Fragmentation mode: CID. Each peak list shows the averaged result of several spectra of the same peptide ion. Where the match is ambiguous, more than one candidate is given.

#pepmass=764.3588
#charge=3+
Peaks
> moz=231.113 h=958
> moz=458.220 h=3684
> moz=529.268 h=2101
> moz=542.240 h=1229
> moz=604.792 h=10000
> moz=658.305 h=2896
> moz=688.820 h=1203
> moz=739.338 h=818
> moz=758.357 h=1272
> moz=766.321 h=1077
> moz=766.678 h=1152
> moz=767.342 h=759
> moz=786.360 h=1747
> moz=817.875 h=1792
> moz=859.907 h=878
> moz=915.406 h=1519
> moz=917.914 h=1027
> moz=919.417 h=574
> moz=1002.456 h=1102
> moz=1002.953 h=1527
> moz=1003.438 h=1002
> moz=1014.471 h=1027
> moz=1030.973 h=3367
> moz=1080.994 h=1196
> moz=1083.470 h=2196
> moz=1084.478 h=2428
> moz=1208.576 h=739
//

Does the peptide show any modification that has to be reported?
No.

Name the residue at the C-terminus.
R, that is, arginine.

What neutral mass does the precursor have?
A neutral mass of 2290.055 Da follows from (m/z − 1.00728) × 3.

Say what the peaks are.
y_11^2 (604.792) | y_19^2 (1030.973) | y_6 (658.305) | b_10+i (1084.478) | b_10 (1083.470) | y_5 (529.268) | y_7 (786.360) | y_18^2+i (1002.953) | y_8 (915.406) | precursor-H2O^3 (758.357) | b_10^2 (542.240) | b_13^2 (688.820) | y_18^2 (1002.456) | y_9 (1014.471) | y_18^2+2i (1003.438) | b_2 (231.113) | y_15^2 (859.907) | y_11 (1208.576)

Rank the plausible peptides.
MVGPGMLHEMPPVEQEAGPER 99%